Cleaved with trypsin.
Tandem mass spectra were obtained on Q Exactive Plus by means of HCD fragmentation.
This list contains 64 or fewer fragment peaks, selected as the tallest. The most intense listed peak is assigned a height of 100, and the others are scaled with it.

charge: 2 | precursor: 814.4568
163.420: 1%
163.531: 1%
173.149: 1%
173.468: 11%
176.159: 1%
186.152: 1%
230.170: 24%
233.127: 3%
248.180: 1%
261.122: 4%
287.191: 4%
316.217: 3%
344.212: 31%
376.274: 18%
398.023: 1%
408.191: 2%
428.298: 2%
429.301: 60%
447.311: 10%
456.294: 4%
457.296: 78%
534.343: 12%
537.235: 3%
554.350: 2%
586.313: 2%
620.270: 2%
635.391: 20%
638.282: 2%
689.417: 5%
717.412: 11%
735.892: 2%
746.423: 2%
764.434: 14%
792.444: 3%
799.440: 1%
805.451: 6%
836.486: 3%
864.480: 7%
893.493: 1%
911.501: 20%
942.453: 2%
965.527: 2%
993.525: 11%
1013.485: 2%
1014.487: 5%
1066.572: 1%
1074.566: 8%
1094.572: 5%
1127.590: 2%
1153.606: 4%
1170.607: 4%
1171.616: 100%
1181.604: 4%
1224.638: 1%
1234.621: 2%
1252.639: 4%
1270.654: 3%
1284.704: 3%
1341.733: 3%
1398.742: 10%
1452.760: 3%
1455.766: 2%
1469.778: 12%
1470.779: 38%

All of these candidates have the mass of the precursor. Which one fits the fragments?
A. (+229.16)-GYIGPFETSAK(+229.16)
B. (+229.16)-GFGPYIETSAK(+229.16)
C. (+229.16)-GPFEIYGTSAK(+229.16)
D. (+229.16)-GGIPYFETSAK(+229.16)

D, (+229.16)-GGIPYFETSAK(+229.16). Looking at matched b and y ions, we get 14 for A, 12 for B, 10 for C and 21 for D.

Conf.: 0.99
Labelled peaks:
- 1171.616: y8
- 457.296: b3
- 429.301: a3
- 344.212: b2
- 230.170: intact tag
- 911.501: y6
- 635.391: y4
- 376.274: y1
- 764.434: y5
- 534.343: y3
- 717.412: b5
- 993.525: b7
- 447.311: y2
- 1074.566: y7
- 864.480: b6
- 805.451: prec-H2O^2
- 689.417: a5
- 1094.572: b8
- 1252.639: b10
- 1181.604: b9
- 261.122: internal-PY
- 287.191: b1
- 1153.606: y8-H2O
- 1341.733: y10
- 233.127: internal-PY-CO
- 316.217: a2
- 836.486: a6
- 1284.704: y9
- 537.235: internal-PYFE
- 638.282: internal-PYFET
- 586.313: y8^2
- 408.191: internal-PYF
- 554.350: b4
- 965.527: a7
- 746.423: y5-H2O
- 1234.621: b10-H2O
- 1066.572: a8
- 1224.638: a10
- 893.493: y6-H2O